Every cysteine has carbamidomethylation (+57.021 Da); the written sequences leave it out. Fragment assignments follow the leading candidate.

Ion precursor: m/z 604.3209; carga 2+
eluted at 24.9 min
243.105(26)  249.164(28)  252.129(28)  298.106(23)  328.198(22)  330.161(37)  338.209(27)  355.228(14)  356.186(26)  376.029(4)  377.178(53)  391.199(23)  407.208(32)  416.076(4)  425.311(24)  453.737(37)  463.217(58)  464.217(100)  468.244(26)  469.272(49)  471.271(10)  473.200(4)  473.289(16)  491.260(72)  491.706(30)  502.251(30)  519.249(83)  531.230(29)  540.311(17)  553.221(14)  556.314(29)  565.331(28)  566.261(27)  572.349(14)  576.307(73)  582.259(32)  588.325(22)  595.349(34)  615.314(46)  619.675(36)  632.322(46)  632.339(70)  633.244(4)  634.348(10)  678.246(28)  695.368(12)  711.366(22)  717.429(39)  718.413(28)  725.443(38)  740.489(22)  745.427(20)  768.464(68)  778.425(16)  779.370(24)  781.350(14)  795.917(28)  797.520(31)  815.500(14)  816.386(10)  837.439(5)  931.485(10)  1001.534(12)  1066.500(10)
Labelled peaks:
m/z 463.217: y4
m/z 576.307: y5 +L
m/z 931.485: y8 +NQI
m/z 391.199: b3 +YLN
m/z 519.249: b4 +Q
m/z 632.339: b5 +I
m/z 745.427: b6 +L
m/z 615.314: b5-NH3
m/z 249.164: a2
m/z 491.260: a4
m/z 717.429: a6
Best candidate: YLNQILPEAF - high, 99%
PTMs: none | Elemental formula: C58H86N12O16 | Mass error: -1.0 ppm | Bonds covered: 5 of 9 | Taxon: Akkermansia muciniphila | Neutral mass: 1206.627 Da | Peptide ends: one end was not made by the enzyme

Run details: Sample species: Akkermansia muciniphila ATCC BAA-835. Sample details: strain: ATCC BAA-835; treatment: monoculture; medium: BHI base medium; material: cell pellet; time: 24 h. Peptides were generated by digestion with trypsin. MS used: timsTOF Pro.